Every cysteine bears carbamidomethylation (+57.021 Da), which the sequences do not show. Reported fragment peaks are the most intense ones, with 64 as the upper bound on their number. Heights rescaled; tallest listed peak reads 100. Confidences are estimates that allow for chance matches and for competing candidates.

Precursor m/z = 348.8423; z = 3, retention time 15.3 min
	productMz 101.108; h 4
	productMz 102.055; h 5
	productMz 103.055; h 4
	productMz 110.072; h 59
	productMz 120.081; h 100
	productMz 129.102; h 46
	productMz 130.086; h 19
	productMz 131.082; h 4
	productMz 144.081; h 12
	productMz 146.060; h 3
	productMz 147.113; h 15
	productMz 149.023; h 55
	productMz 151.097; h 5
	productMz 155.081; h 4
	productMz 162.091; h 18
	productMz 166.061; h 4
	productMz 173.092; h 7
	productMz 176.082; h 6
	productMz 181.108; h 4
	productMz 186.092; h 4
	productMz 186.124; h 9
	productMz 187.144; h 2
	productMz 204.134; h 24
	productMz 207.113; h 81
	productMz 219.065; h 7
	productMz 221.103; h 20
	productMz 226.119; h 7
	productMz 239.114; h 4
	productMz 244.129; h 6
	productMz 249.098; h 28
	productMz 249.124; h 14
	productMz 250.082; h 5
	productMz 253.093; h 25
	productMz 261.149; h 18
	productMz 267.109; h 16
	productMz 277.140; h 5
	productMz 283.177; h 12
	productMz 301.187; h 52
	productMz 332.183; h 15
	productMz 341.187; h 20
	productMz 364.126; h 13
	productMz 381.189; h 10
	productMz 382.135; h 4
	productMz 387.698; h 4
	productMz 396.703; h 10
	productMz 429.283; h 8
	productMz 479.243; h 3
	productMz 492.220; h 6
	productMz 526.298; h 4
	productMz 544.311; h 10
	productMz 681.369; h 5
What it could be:
* SFEHDKPGK (confidence 99%)
Calculated mass: 1043.5036 Da
Share of listed intensity explained: 75%
Cleavages seen: 7 of 8
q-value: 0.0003
Source protein: Paraoxonase (PON1, F7DTV1)
Observed mass: 1043.505 Da
Assigned peaks: Imm-K 101.108; Imm-E 102.055; Imm-H 110.072; Imm-F 120.081; y1-18 129.102; y1-17 130.086; y1 147.113; y3^2 151.097; internal PG 155.081; y2-18 186.124; y2 204.134; a2 207.113; internal EH-28 239.114; internal DK 244.129; internal EH-18 249.098; internal HD 253.093; internal EH 267.109; y3-18 283.177; y3 301.187; y6-18^2 332.183; y6^2 341.187; internal EHD-18 364.126; internal HDK 381.189; internal EHD 382.135; y7-18^2 396.703; y4 429.283; y8^2 479.243; y5-18 526.298; y5 544.311; y6 681.369

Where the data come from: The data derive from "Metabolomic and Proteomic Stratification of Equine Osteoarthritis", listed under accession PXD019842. The analysed material came from Equus caballus. The sample: material: synovial fluid; extract: native (no depletion). Proteins were proteolysed with trypsin. The spectra were recorded on Q Exactive.